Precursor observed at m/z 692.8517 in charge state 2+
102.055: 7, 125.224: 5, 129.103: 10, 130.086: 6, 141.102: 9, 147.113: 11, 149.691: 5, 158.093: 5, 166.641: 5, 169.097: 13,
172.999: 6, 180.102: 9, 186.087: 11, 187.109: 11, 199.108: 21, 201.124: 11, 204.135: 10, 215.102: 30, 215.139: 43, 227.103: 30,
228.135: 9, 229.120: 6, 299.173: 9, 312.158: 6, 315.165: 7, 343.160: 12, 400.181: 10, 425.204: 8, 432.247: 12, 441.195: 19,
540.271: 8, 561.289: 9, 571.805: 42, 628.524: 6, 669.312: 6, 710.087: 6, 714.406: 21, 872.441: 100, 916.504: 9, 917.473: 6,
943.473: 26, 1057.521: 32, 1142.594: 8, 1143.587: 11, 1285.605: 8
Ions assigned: {"147.113": "y1+ +K", "204.135": "y2+ +G", "432.247": "y4+ +VQ[Deamidated]", "561.289": "y5+ +E", "872.441": "y8+ +PDV", "943.473": "y9+ +A", "1057.521": "y10+ +N", "215.102": "b2+ +VD", "129.103": "y1-H2O+", "130.086": "y1-NH3+", "315.165": "y3-H2O+", "425.204": "b4-NH3+", "187.109": "a2+", "141.102": "internal AP-CO", "158.093": "internal NA-CO", "169.097": "internal AP", "186.087": "internal NA", "201.124": "internal DI-CO", "228.135": "internal IN", "229.120": "internal DI", "299.173": "internal INA", "312.158": "internal PDV", "343.160": "internal DIN", "540.271": "internal PDVEV", "669.312": "internal PDVEVQ[Deamidated]", "102.055": "imm E"}
Suggested sequence: VDINAPDVEVQ[Deamidated]GK
Confidence in the match: 99%
Modifications: deamidation on Q11; Chemical formula: C59H97N15O23; Monoisotopic mass: 1383.6882 Da; Explained intensity: 59%; Cleavages seen: 8 of 12; Source protein: Neuroblast differentiation-associated protein AHNAK (AHNAK, Q09666); Taxon: Homo sapiens; Precursor neutral mass: 1383.689 Da; Order taken from the database: V1-D2, P6-V8, V10-Q11

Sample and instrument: Sample origin: Homo sapiens. Experimental condition: material: cells; extract: HLA class I bound peptides (immunoprecipitation); fraction: SCX fraction 1. The experiment used HCD for fragmentation.